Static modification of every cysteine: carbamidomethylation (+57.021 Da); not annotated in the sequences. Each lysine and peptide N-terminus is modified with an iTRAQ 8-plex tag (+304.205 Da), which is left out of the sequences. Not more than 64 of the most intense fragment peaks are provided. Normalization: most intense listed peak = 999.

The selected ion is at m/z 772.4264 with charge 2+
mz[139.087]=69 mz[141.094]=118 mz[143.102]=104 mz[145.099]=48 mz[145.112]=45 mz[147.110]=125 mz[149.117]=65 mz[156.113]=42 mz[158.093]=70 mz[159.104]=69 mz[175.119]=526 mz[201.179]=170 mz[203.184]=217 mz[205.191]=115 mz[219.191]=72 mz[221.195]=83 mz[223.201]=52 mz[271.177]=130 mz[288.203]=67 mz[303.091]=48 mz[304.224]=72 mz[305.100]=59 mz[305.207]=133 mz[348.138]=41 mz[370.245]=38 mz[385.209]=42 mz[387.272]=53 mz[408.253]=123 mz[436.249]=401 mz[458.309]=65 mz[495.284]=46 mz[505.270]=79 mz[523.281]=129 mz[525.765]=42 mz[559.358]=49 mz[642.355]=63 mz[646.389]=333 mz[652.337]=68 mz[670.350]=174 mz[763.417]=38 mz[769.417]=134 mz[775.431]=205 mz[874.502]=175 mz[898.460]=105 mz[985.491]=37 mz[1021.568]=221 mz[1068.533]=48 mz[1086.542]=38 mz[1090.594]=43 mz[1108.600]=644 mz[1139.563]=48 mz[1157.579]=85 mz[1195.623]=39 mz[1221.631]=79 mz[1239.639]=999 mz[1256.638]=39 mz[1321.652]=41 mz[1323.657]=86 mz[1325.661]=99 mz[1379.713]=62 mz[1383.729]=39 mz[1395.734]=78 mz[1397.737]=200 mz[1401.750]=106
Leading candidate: MSFVESTAVLR, 0.99
Modified residues: only the fixed ones | Chemical formula: C61[13C]7H114N17[15N]O20S | Precursor mass error: -0.0 ppm | Bonds covered: 10 of 10 | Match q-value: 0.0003
Annotation: y1-NH3 (158.093) | y1 (175.119) | y2-NH3 (271.177) | y2 (288.203) | y3-NH3 (370.245) | y3 (387.272) | a1 (408.253) | b1 (436.249) | y4 (458.309) | a2 (495.284) | b2-H2O (505.270) | b2 (523.281) | y5 (559.358) | a3 (642.355) | y6 (646.389) | b3-H2O (652.337) | b3 (670.350) | precursor-H2O^2 (763.417) | b4 (769.417) | y7 (775.431) | y8 (874.502) | b5 (898.460) | b6 (985.491) | y9 (1021.568) | b7-H2O (1068.533) | b7 (1086.542) | y10-H2O (1090.594) | y10 (1108.600) | b8-H2O (1139.563) | b8 (1157.579) | b9 (1256.638)

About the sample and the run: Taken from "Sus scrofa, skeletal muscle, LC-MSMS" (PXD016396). This sample is of Sus scrofa domesticus origin. Muscle lysed in SDS/urea buffer with PMSF, reduced with TCEP, alkylated with iodoacetamide, trypsin digested, iTRAQ 8-plex labelled, pooled and fractionated; nano-LC-MS/MS on an Orbitrap instrument. Sample conditions: run type: fraction series; strain: Duroc x Landrace x Large White crossbred; material: longissimus dorsi skeletal muscle; multiplexed diets: control (1.31% lysine), lysine deficiency (0.83% lysine), lysine rescue, pooled reference; fraction: 8. Proteins were digested with trypsin. Mass spectrometer: Orbitrap Fusion. Fragmentation method: HCD.